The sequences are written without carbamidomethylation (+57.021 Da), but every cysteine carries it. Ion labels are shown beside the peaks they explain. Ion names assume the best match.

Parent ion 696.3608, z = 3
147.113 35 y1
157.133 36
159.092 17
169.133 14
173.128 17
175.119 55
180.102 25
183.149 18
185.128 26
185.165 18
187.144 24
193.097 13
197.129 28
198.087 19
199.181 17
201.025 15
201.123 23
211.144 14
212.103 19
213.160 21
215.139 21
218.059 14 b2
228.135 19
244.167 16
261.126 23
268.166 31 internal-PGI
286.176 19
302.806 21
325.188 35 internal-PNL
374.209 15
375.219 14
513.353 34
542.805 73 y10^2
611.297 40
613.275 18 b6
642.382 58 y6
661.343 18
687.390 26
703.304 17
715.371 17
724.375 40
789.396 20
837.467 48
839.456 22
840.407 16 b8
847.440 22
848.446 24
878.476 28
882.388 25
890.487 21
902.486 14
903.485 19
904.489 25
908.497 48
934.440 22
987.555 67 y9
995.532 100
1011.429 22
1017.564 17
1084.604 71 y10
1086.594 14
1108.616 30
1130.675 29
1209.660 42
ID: GCAPNLLNYPPFTPGILDK, 99%
Calculated mass: 2086.0557 Da
Error: +2.3 ppm
Matched intensity: 24%
Bond coverage: 7 of 18
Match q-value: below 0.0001

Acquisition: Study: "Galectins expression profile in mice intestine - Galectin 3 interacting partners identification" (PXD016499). In terms of species, the sample is from Mus musculus. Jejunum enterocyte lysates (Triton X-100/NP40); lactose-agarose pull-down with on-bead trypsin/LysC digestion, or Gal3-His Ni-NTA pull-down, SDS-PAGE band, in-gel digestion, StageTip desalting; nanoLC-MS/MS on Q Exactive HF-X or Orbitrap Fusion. Proteolysis: trypsin. Ions fragmented via HCD.